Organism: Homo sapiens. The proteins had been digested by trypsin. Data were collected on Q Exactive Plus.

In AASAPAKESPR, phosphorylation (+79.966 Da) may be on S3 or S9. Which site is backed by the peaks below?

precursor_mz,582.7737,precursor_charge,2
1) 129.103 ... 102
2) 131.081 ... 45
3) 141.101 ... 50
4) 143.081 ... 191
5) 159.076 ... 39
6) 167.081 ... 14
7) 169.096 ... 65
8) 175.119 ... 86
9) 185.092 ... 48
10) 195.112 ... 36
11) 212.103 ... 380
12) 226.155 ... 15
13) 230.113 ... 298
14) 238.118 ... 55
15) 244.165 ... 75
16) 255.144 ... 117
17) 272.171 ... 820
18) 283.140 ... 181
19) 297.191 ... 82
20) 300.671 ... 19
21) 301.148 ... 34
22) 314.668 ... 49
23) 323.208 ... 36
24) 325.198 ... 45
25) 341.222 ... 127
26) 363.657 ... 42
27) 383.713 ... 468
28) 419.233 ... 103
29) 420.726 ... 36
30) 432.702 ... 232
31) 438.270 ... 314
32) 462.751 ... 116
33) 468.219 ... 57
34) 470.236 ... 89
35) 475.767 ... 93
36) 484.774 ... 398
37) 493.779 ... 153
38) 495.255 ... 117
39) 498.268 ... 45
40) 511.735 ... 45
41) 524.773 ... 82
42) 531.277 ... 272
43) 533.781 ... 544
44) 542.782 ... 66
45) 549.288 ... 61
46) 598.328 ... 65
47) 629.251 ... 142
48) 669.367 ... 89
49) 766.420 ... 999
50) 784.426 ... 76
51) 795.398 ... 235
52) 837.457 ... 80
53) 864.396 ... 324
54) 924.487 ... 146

The modification lies on S9, hence AASAPAKES(ph)PR. What is seen for b3 at 230.113, y7^2 at 432.702 and y7 at 864.396 fits S9 and does not fit S3.

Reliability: very strong, 99%
Interpreted peaks: 175.119 is y1, 272.171 is y2, 864.396 is y7, 432.702 is y7^2, 468.219 is y8^2, 511.735 is y9^2, 143.081 is b2, 230.113 is b3, 301.148 is b4, 255.144 is y2-NH3, 470.236 is y4-H3PO4, 598.328 is y5-H3PO4, 669.367 is y6-H3PO4, 766.420 is y7-H3PO4, 383.713 is y7-H3PO4^2, 837.457 is y8-H3PO4, 419.233 is y8-H3PO4^2, 924.487 is y9-H3PO4, 462.751 is y9-H3PO4^2, 498.268 is y10-H3PO4^2, 212.103 is b3-H2O, 283.140 is b4-H2O, 795.398 is b9-H3PO4, 533.781 is prec-H3PO4^2, 131.081 is internal-AS-CO, 141.101 is internal-AP-CO, 159.076 is internal-AS, 169.096 is internal-AP, 297.191 is internal-PAK